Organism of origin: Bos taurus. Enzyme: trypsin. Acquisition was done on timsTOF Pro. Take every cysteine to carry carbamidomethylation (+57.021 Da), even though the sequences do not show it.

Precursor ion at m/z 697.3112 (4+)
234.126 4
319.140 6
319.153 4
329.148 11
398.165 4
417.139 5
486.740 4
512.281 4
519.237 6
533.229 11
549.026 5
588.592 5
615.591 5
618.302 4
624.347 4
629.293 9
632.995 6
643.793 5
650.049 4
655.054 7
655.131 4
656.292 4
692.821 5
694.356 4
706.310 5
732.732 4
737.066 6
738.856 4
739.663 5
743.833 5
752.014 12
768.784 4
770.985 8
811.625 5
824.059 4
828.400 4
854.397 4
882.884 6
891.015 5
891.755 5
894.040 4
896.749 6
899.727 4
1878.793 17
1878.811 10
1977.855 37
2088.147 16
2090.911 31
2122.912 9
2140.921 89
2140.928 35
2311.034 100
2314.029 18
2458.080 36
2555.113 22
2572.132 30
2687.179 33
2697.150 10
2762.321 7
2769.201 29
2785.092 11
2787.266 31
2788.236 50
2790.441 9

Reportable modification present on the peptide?
No reportable modification.

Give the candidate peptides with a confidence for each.
VDNFGIYVDNYHCDVNDKVSCPR
How sure: 99%
Not ruled out: none in contention

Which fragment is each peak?
2311.034 is y19+; 2140.921 is y17+; 1977.855 is y16+; 2458.080 is y20+; 2687.179 is y22+; 2572.132 is y21+; 2555.113 is y21-NH3+; 1878.793 is y15+; 752.014 is y18+++; 329.148 is b3+; 533.229 is b5+; 2122.912 is y17-H2O+; 629.293 is b6-NH3+; 519.237 is y4+; 319.140 is int(NFG); 743.833 is y12++; 692.821 is parent-H2O++++; 588.592 is y14+++; 643.793 is y21++++; 618.302 is y5+